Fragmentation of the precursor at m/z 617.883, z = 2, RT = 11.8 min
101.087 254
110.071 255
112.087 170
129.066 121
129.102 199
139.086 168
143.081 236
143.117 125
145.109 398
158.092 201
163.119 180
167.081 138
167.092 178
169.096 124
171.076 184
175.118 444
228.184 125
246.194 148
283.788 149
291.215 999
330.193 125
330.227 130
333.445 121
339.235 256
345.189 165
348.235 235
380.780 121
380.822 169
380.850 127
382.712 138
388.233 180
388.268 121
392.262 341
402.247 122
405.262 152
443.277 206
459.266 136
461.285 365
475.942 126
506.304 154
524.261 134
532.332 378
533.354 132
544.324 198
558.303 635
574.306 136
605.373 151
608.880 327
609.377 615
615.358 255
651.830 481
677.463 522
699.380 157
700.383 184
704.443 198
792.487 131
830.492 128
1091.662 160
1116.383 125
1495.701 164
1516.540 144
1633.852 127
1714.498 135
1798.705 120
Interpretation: (+144.10)-ANLDK(+144.10)NK(+144.10) [99%]
Modifications: an iTRAQ 4-plex tag on the N-terminus, an iTRAQ 4-plex tag on K5 and an iTRAQ 4-plex tag on K7 | Bonds covered: 5 of 6 | Protein's organism: Homo sapiens
Peak identities:
whole tag 145.109
y1 291.215
b2 330.193
y2-NH3 388.233
y2 405.262
b3 443.277
b4 558.303
precursor-H2O++ 608.880
precursor-NH3++ 609.377
NLDK(+144.10) internal 615.358
y3 677.463
y4 792.487
b5 830.492

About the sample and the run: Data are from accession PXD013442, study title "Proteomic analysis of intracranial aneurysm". The material is from Homo sapiens. Conditions of this sample: material: brain vessel tissue; groups in itraq mix: control and three intracranial aneurysm subgroups (pooled). The sample was digested using trypsin. Spectra from LTQ Orbitrap, fragmentation method HCD.